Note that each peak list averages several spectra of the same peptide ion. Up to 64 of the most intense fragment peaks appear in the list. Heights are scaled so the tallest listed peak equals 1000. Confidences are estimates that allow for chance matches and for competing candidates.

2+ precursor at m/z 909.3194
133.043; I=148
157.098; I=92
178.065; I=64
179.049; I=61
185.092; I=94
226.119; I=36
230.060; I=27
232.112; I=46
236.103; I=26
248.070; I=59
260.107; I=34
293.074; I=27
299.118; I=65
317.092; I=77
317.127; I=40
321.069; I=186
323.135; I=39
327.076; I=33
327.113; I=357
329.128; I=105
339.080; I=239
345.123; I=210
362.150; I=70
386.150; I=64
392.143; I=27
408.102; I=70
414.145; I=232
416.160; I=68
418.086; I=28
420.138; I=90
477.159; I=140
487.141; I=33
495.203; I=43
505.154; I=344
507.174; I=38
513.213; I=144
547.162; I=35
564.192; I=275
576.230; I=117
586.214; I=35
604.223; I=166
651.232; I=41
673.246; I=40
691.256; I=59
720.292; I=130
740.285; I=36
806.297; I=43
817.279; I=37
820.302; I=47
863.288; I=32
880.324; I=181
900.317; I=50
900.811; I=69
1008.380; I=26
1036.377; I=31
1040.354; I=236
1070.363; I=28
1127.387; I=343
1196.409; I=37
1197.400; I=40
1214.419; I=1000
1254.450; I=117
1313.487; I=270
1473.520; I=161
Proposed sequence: PSC[Carbamidomethyl]C[Carbamidomethyl]VSSC[Carbamidomethyl]C[Carbamidomethyl]RPQC[Carbamidomethyl]C[Carbamidomethyl] (confidence 0.99)
Elemental formula: C65H108N24O25S6 | Calculated mass: 1816.6242 Da | Matched intensity: 82% | Cleavages seen: 11 of 13
Matched peaks: 133.043 [C(cam) immonium], 157.098 [a2], 179.049 [y1], 185.092 [b2], 226.119 [int(PQ)], 230.060 [int(SC[Carbamidomethyl]-H2O)], 232.112 [int(C[Carbamidomethyl]V-CO)], 248.070 [int(SC[Carbamidomethyl])], 260.107 [int(C[Carbamidomethyl]V)], 317.127 [a3], 321.069 [y2-H2O], 327.113 [b3-H2O], 339.080 [y2], 345.123 [b3], 386.150 [int(PQC[Carbamidomethyl])], 408.102 [int(SC[Carbamidomethyl]C[Carbamidomethyl])], 420.138 [int(C[Carbamidomethyl]C[Carbamidomethyl]V)], 477.159 [a4], 487.141 [b4-H2O], 505.154 [b4], 507.174 [int(SC[Carbamidomethyl]C[Carbamidomethyl]V)], 547.162 [y4-NH3], 564.192 [y4], 576.230 [a5], 586.214 [b5-H2O], 604.223 [b5], 673.246 [b6-H2O], 691.256 [b6], 720.292 [y5], 740.285 [b12^2], 817.279 [y12^2], 820.302 [b13^2], 880.324 [y6], 900.317 [precursor-H2O^2], 900.811 [precursor-NH3^2], 1040.354 [y7], 1127.387 [y8], 1196.409 [y9-H2O], 1197.400 [y9-NH3], 1214.419 [y9], 1254.450 [b10], 1313.487 [y10], 1473.520 [y11]

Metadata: Sample organism: Homo sapiens. Which fragmentation method? HCD.